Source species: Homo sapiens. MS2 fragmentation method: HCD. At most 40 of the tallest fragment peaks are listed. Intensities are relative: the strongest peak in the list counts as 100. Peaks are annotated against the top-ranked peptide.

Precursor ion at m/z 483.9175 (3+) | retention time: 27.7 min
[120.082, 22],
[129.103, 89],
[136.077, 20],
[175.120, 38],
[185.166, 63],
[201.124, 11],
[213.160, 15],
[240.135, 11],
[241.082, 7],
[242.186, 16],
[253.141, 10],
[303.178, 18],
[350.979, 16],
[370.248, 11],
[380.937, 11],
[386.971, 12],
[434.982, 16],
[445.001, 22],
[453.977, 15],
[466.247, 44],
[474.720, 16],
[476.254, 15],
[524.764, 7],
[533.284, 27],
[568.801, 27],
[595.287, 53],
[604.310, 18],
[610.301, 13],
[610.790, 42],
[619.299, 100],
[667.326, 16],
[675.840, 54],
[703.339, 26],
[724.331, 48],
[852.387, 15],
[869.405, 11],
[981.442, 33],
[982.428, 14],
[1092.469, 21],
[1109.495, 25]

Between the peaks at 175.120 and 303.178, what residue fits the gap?
Spacing 128.058 -> glutamine (Q), residue mass 128.059.

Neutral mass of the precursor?
1448.731 Da, found by subtracting 1.00728 from the m/z and multiplying the difference by 3.

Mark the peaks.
{"175.120": "y1", "303.178": "y2", "466.247": "y3", "595.287": "y4", "724.331": "y5", "852.387": "y6", "981.442": "y7", "1109.495": "y8", "619.299": "y9 2+", "675.840": "y10 2+", "213.160": "b2", "1092.469": "y8-NH3", "610.790": "y9-NH3 2+", "667.326": "y10-NH3 2+", "185.166": "a2", "242.186": "internal LK", "370.248": "internal LKQ", "136.077": "Y immonium"}

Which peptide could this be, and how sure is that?
VLKQEQEEYQR (very strong)

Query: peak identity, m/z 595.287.
The ion y4 gives the peak at m/z 595.287; it corresponds to the last 4 residues (EYQR), charge 1+.

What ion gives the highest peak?
m/z 619.299: y9 2+, the last 9 residues (KQEQEEYQR), charge 2+.

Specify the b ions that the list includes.
b2.